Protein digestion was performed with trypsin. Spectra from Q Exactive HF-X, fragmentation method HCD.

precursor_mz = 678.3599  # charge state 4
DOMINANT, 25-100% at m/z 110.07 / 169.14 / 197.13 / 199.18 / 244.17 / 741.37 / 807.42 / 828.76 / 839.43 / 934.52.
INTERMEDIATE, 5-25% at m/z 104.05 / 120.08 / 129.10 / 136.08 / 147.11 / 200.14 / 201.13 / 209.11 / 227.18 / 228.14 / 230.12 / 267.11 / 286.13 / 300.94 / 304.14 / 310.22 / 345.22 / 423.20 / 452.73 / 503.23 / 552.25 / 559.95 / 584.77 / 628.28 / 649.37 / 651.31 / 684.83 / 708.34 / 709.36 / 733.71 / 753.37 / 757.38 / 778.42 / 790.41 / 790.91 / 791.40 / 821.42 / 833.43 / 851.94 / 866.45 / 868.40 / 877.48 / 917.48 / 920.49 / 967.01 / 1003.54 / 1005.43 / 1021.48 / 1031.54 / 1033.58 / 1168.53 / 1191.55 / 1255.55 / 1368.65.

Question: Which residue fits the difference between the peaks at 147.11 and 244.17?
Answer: A residue mass of 97.05, that of proline (P), matches the observed gap of 97.06.

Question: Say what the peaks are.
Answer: 147.11 [y1 +K], 244.17 [y2 +P], 345.22 [y3 +T], 753.37 [y6 +FNM[Oxidation]], 868.40 [y7 +D], 503.23 [y8++ +H], 1168.53 [y9 +Y], 584.77 [y9++], 1255.55 [y10 +S], 628.28 [y10++], 1368.65 [y11 +L], 684.83 [y11++], 741.37 [y12++ +I], 839.43 [y14++ +PV], 559.95 [y14+++], 917.48 [y16++ +GV], 967.01 [y17++ +V], 1031.54 [y18++ +E], 733.71 [y19+++ +H], 790.41 [y21+++ +VA], 828.76 [y22+++ +D], 866.45 [y23+++ +I], 227.18 [b2 +II], 649.37 [b6], 778.42 [b7 +E], 877.48 [b8 +V], 934.52 [b9 +G], 1033.58 [b10 +V], 129.10 [y1-H2O], 199.18 [a2], 169.14 [int(VP-CO)], 197.13 [int(VP)], 201.13 [int(LS)], 209.11 [int(AH)], 267.11 [int(HE)], 310.22 [int(PVI)], 423.20 [int(DVAH)], 104.05 [Imm-M], 110.07 [Imm-H], 120.08 [Imm-F], 136.08 [Imm-Y]

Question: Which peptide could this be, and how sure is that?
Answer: IIDVAHEVGVPVILSYHDFNM[Oxidation]TPK - confident, 99%